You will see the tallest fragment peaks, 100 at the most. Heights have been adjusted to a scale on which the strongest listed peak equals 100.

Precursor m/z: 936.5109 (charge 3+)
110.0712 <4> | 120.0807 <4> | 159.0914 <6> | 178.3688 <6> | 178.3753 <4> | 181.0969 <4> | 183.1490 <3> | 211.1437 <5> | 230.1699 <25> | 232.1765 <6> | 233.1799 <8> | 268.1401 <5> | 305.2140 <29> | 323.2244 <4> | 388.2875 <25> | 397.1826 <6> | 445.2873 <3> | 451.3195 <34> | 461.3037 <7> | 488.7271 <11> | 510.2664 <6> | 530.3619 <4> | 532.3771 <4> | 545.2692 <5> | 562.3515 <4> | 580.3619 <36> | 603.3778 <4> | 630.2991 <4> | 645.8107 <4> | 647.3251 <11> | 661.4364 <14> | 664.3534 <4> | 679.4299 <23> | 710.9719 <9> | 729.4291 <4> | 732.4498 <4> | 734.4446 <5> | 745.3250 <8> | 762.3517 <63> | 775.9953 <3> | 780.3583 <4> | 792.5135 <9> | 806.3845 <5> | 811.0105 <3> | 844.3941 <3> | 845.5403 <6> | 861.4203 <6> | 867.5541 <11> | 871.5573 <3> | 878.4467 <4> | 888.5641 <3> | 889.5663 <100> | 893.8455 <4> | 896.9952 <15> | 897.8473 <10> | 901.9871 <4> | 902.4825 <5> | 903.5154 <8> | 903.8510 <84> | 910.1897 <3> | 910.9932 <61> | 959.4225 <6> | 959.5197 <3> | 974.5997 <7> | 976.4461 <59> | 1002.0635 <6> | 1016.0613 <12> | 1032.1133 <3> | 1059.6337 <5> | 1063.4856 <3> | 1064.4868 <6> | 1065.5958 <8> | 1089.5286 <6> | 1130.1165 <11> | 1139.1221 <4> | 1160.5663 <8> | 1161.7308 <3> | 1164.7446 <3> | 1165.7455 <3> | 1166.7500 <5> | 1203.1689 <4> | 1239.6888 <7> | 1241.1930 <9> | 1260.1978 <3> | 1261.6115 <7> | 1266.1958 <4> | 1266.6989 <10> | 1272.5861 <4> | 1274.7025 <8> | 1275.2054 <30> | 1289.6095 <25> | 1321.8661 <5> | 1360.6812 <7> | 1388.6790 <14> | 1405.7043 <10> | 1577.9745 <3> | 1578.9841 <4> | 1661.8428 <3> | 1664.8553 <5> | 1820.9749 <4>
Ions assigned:
889.5663	y5
903.8510	precursor-H3PO4 3+
762.3517	b6-H3PO4
910.9932	b13-H3PO4 2+
976.4461	b8-H3PO4
580.3619	y2
451.3195	y1
305.2140	cleaved tag
1289.6095	b11-H3PO4
679.4299	y3
661.4364	y6 2+
1388.6790	b12-H3PO4
1016.0613	b15-H3PO4 2+
488.7271	b8-H3PO4 2+
1130.1165	b17-H3PO4 2+
867.5541	y10 2+
647.3251	b5-H3PO4
710.9719	y7 2+
792.5135	y4
1160.5663	b10-H3PO4
1065.5958	b16-H3PO4 2+
974.5997	y12 2+
861.4203	b7-H3PO4
397.1826	b3-H3PO4
510.2664	b4-H3PO4
1089.5286	b9-H3PO4
1321.8661	y6
211.1437	int(PL)
268.1401	b2-H3PO4
545.2692	b9-H3PO4 2+
562.3515	y2-H2O
530.3619	int(K(+304.21)P)
1820.9749	b13-H3PO4
532.3771	int(VK(+304.21))
110.0712	immonium H
811.0105	y9 2+
183.1490	int(PL-CO)
959.5197	b14-H3PO4 2+
871.5573	y5-H2O
1032.1133	y13 2+
445.2873	y5 2+
Shortlist: {"(+42.01)-S(+79.97)RELHDVDLAEVK(+304.21)PLVEK(+304.21)": "99%"}
Calculated monoisotopic mass: 2806.5127 Da
Precursor error: -0.7 ppm
Intensity explained: 66%
Taxon: Mus musculus
Observed mass: 2806.511 Da
Order not shown by the fragments: S1-H5, V7-D8, A10-E11

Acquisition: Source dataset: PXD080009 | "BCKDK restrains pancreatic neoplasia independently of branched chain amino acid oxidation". Sample source (organism): Mus musculus. The sample: material: pancreas tissue; extract: phosphopeptide enrichment (Fe-NTA). Protein cleavage by trypsin. For these measurements the instrument was Orbitrap Fusion Lumos and fragmentation was done by HCD.